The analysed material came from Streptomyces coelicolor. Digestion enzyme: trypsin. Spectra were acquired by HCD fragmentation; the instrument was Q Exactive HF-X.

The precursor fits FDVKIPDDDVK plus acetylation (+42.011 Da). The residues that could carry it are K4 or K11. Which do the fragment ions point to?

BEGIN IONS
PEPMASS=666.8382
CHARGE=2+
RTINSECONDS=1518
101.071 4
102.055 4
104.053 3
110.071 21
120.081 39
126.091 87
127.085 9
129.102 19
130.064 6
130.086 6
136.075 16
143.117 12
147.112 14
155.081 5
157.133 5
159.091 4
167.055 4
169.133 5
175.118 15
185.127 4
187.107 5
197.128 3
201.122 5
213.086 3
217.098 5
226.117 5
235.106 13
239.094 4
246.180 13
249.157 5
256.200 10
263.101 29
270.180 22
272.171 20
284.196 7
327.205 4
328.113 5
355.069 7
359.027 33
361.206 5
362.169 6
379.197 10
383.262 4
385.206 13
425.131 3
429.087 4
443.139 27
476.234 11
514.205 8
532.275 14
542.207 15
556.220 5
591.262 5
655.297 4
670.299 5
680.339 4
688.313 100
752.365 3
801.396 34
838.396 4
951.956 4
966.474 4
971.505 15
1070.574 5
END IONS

There is a fit between b4 at 532.275, y6 at 688.313 and y7 at 801.396 and K4, and none between b4 at 532.275, y6 at 688.313 and y7 at 801.396 and K11. The modification is located at K4, i.e. FDVK(ac)IPDDDVK.

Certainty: almost certain
Labelled peaks: y1 = 147.112, y2 = 246.180, y3 = 361.206, y4 = 476.234, y5 = 591.262, y6 = 688.313, y7 = 801.396, y8 = 971.505, y9 = 1070.574, b2 = 263.101, b3 = 362.169, b4 = 532.275, y1-H2O = 129.102, y1-NH3 = 130.086, y6-H2O = 670.299, a2 = 235.106, internal PDD = 328.113, internal VK(ac)I = 383.262, internal DVK(ac) = 385.206, internal PDDD = 443.139, internal PDDDV = 542.207, Imm-F = 120.081, Imm-K(ac)-NH3 = 126.091, Imm-K(ac) = 143.117